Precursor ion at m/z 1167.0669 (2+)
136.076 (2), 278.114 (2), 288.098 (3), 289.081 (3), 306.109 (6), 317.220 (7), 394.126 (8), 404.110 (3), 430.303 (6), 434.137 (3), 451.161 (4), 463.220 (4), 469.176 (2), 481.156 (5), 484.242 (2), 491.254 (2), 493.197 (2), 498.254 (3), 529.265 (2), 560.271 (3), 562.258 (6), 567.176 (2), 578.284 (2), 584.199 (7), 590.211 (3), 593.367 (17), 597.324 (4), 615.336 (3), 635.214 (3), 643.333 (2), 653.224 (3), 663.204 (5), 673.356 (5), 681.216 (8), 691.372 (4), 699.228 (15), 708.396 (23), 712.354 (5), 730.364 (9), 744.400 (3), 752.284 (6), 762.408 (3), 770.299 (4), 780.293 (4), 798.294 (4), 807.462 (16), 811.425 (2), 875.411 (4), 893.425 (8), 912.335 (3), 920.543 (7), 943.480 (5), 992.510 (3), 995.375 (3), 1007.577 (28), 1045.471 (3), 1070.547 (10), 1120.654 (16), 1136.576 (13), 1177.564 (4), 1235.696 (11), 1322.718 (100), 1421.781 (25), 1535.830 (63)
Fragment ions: y(3)+ +AVK 317.220; y(4)+ +I 430.303; y(5)+ +Y 593.367; y(6)+ +D 708.396; y(7)+ +V 807.462; y(8)+ +L 920.543; y(9)+ +S 1007.577; y(10)+ +L 1120.654; y(11)+ +D 1235.696; y(12)+ +S 1322.718; y(13)+ +V 1421.781; y(14)+ +N 1535.830; b(2)+ +W(diox)S 306.109; b(3)+ +Y 469.176; b(4)+ +D 584.199; b(5)+ +D 699.228; b(6)+ +V 798.294; b(7)+ +N 912.335; y(6)-NH3+ 691.372; b(2)-H2O+ 288.098; b(3)-H2O+ 451.161; b(5)-H2O+ 681.216; b(6)-H2O+ 780.293; a(2)+ 278.114; a(6)+ 770.299; internal YDD 394.126; internal DYIA 463.220; internal SYDD 481.156; internal LVDY 491.254; internal YDDV 493.197; immonium Y 136.076
Sequence: W(diox)SYDDVNVSDLSLVDYIAVK
Match confidence: 0.90
PTMs: dioxidation on W1; Molecular formula: C105H157N23O37; Error: +3.5 ppm; Matched intensity: 75%; Bonds covered: 16 of 19; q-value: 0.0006; Protein: 40S ribosomal protein S5, putative (BN1205_102420, B9PPE8); Residues: 11-30; Precursor neutral mass: 2332.119 Da

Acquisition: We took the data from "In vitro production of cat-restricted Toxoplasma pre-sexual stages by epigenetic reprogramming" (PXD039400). The study's record names Homo sapiens and Toxoplasma gondii RH. The sample: strain: RH AP2XII-1 mAID / AP2XI-2 mAID; material: infected human foreskin fibroblast cells; genotype: AP2XII-1 and AP2XI-2 conditional double knockdown (auxin-inducible degron); treatment: indole-3-acetic acid (AP2 depletion); time: 48 h; medium: DMEM with 10% fetal bovine serum. The sample was digested using trypsin. Measurements were performed with Q Exactive HF as the instrument.